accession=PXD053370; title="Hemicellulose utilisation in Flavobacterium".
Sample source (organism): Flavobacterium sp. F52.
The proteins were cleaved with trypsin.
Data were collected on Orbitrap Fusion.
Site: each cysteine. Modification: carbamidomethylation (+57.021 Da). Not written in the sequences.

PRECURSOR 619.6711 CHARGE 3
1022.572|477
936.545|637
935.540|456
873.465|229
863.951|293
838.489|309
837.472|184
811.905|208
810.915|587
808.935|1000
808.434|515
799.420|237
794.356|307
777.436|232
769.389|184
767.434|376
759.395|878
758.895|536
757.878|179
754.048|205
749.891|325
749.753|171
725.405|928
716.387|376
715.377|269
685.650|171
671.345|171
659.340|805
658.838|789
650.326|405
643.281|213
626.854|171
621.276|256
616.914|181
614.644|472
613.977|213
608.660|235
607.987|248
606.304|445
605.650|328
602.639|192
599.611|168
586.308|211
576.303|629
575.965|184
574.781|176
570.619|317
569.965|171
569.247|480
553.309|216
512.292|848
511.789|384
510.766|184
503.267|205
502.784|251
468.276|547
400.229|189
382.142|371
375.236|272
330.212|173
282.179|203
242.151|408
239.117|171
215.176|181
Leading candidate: LQVSIFM[+15.9949]SPINVHVTR (99%)
Modified residues: oxidation on M7
Chemical formula: C83H137N23O23S
Monoisotopic mass: 1855.9978 Da
Bond coverage: 10 of 15
Peak identities: b2 242.151 | y3 375.236 | internal FM[+15.9949]S 382.142 | y8(2+) 468.276 | y9-H2O(2+) 502.784 | y9(2+) 511.789 | y4 512.292 | y10-H2O(2+) 576.303 | y11-NH3(2+) 650.326 | y11(2+) 658.838 | y11(2+)+i 659.340 | y12(2+) 715.377 | y6 725.405 | y13-H2O(2+) 749.891 | y13(2+) 758.895 | y13(2+)+i 759.395 | y14-H2O(2+) 799.420 | y14(2+) 808.434 | y14(2+)+i 808.935 | y7 838.489 | y15-NH3(2+) 863.951 | y8 935.540 | y9 1022.572